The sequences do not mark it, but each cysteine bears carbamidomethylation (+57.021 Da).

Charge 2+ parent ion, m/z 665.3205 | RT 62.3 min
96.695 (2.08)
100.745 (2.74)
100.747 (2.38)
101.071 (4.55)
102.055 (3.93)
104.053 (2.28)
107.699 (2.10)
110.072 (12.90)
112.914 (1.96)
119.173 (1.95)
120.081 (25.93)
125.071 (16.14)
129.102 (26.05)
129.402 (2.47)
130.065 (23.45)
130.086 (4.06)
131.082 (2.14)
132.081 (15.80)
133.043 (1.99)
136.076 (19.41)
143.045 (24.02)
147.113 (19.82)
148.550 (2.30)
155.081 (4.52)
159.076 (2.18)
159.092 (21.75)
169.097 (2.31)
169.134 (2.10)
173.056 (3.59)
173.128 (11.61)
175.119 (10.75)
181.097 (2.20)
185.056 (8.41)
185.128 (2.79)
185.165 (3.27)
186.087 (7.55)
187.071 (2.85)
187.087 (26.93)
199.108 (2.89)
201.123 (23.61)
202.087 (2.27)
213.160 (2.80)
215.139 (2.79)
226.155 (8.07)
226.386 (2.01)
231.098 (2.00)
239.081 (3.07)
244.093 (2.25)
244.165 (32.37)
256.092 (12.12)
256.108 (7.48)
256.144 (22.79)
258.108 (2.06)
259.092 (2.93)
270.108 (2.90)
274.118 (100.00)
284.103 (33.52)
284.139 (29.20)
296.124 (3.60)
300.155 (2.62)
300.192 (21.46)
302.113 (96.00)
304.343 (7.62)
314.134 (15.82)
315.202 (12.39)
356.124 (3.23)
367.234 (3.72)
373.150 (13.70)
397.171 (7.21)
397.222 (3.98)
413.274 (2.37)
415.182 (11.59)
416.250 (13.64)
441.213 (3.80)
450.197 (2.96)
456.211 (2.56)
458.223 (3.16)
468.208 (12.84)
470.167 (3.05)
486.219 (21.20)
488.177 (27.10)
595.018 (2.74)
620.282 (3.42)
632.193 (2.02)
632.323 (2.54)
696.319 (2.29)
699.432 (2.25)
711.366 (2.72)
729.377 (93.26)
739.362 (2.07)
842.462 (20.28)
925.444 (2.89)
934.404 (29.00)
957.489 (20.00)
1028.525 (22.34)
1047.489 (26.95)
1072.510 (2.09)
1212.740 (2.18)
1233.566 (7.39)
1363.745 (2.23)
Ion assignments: 129.102 (y1-H2O), 130.086 (y1-NH3), 147.113 (y1), 159.076 (int(AD-CO)), 159.092 (W immonium), 169.097 (int(AP)), 181.097 (int(PT-H2O)), 187.071 (int(AD)), 199.108 (int(PT)), 226.155 (y2-H2O), 244.165 (y2), 274.118 (a2), 284.103 (b2-H2O), 296.124 (int(PTD-H2O)), 300.155 (int(ADI)), 302.113 (b2), 314.134 (int(PTD)), 315.202 (y3), 373.150 (b3), 415.182 (int(PTDT)), 416.250 (y4), 470.167 (b4-H2O), 486.219 (int(PTDTA)), 488.177 (b4), 632.323 (y6), 711.366 (y7-H2O), 729.377 (y7), 842.462 (y8), 957.489 (y9), 1028.525 (y10)
Top hit: DWADIPTDTAPK [99%]
Formula: C59H88N14O21 | Precursor error: +1.2 ppm | Explained intensity: 54% | Bonds covered: 9 of 11 | Measured neutral mass: 1328.626 Da | Stretches of unproven order: D1-W2, T7-D8

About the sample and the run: Enzymatic digestion was performed using trypsin. Run on Q Exactive.